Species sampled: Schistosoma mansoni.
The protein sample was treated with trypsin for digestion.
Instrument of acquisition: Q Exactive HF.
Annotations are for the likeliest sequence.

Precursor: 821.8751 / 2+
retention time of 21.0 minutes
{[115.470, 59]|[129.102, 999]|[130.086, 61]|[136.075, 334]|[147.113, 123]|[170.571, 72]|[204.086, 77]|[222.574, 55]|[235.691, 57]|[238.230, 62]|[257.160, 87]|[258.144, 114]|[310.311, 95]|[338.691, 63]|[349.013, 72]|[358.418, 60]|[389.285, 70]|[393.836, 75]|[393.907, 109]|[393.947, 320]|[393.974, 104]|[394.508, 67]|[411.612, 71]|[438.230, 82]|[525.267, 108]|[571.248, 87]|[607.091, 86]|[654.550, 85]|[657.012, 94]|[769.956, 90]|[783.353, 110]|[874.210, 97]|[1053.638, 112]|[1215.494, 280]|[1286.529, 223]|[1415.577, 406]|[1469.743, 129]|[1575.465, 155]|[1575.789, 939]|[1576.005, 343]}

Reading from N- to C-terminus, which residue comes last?
It is lysine (K).

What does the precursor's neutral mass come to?
Neutral mass: 1641.736 Da; formula: (m/z − 1.00728) × 2.

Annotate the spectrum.
y(1)+ +K = 147.113, y(3)+ +YQ = 438.230, y(4)+ +S = 525.267, y(6)+ +EE = 783.353, y(10)+ = 1215.494, y(11)+ +A = 1286.529, y(12)+ +E = 1415.577, y(1)-H2O+ = 129.102, y(1)-NH3+ = 130.086, y(2)-H2O+ = 257.160, y(2)-NH3+ = 258.144, imm(Y) = 136.075

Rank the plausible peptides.
* KVEASETDEESYQK, 0.99

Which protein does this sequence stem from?
Erythrocyte membrane protein, putative (A0A5K4F7L8), residues 1610 to 1623.

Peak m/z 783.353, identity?
Ion: y(6)+. m/z: 783.353. Corresponds to the last 6 residues (EESYQK), charge 1+.